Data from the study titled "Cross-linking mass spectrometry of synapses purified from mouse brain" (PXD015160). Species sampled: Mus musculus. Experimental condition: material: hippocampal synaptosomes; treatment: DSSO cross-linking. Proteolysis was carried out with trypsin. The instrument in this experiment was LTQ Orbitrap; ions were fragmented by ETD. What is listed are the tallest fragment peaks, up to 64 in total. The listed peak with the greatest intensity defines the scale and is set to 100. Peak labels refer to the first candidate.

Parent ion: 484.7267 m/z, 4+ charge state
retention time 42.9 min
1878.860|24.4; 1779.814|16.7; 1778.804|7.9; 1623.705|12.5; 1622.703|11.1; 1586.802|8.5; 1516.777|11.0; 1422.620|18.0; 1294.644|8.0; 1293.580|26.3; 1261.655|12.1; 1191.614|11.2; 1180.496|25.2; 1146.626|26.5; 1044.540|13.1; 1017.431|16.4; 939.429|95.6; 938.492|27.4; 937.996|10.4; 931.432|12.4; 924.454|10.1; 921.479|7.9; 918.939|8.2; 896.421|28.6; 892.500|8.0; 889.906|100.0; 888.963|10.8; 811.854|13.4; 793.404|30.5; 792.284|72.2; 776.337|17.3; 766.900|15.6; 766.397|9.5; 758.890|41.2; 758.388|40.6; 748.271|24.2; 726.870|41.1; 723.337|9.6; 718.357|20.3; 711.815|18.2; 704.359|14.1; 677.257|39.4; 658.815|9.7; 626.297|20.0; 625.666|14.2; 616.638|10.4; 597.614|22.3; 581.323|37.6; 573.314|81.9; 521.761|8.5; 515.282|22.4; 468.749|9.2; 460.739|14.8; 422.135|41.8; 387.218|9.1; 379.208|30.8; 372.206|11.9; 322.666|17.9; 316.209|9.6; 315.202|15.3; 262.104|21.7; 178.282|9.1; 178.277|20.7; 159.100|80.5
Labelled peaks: 159.100 z1+ +R, 315.202 z2+ +R, 515.282 z4+ +EA, 322.666 z5++ +E, 379.208 z6++ +I, 460.739 z7++ +Y, 573.314 z9++ +KP, 758.388 z13++, 597.614 z15+++ +DC[Carbamidomethyl], 262.104 c2+ +ED, 422.135 c3+ +C[Carbamidomethyl], 677.257 c6+ +SPA, 792.284 c7+ +D, 1017.431 c9+ +KP, 1180.496 c10+ +Y, 1293.580 c11+ +I, 1422.620 c12+ +E, 711.815 c12++, 776.337 c13++ +E, 1622.703 c14+ +A, 811.854 c14++, 1778.804 c15+ +R, 889.906 c15++, 316.209 z2+H+, 921.479 z7+H+, 1146.626 z9+H+, 1261.655 z10+H+, 1516.777 z13+H+, 758.890 z13++ isotope, 1623.705 c14+ isotope, 1779.814 c15+ isotope
Suggested sequence: EDC[Carbamidomethyl]SPADKPYIEEARR (0.99)
Chemical formula: C80H126N24O30S; Calculated monoisotopic mass: 1934.8792 Da; Bond coverage: 12 of 15; Protein: Carboxymethylenebutenolidase homolog (Cmbl, Q8R1G2); Taxon: Mus musculus; Measured neutral mass: 1934.878 Da